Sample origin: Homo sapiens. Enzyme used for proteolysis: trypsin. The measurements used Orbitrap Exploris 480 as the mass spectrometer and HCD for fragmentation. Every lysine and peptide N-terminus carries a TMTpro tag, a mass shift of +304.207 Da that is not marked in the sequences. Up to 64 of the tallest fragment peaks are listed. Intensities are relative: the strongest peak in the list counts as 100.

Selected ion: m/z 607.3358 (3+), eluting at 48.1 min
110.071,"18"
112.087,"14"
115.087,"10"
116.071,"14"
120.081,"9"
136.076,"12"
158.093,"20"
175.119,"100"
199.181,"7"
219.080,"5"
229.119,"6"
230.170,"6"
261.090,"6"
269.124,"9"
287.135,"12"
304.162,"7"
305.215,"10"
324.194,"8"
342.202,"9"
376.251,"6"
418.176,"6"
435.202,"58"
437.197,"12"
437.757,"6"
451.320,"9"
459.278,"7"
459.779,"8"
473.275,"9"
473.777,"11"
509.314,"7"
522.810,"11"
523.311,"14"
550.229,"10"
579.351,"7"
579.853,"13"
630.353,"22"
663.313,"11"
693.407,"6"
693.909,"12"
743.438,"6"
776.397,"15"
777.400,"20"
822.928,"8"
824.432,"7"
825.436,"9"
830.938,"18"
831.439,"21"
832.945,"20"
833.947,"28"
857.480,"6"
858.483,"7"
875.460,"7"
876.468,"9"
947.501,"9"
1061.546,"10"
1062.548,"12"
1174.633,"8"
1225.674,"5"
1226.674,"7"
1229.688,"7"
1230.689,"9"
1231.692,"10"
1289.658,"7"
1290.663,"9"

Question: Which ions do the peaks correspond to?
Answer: 175.12: y1 +R, 304.16: y2 +E, 435.20: y3 +M, 550.23: y4 +D, 663.31: y5 +I, 776.40: y6 +L, 875.46: y7 +V, 376.25: b1 +A, 324.19: b3^2+ +RD, 437.76: b5^2+ +IN, 473.28: b6^2+ +A, 522.81: b7^2+ +V, 579.35: b8^2+ +L, 693.41: b10^2+ +ID, 158.09: y1-NH3, 287.14: y2-NH3, 418.18: y3-NH3, 630.35: b3-NH3, 743.44: b4-NH3, 857.48: b5-NH3, 229.12: int(DI), 261.09: int(ME), 342.20: int(LID), 112.09: immonium R-NH3, 305.22: intact tag, 523.31: b7^2+ isotope, 858.48: b5-NH3 isotope

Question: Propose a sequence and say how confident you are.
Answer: ARDINAVLIDMER 0.99

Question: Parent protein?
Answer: Double-stranded RNA-specific adenosine deaminase (ADAR, P55265), residues 327 to 339.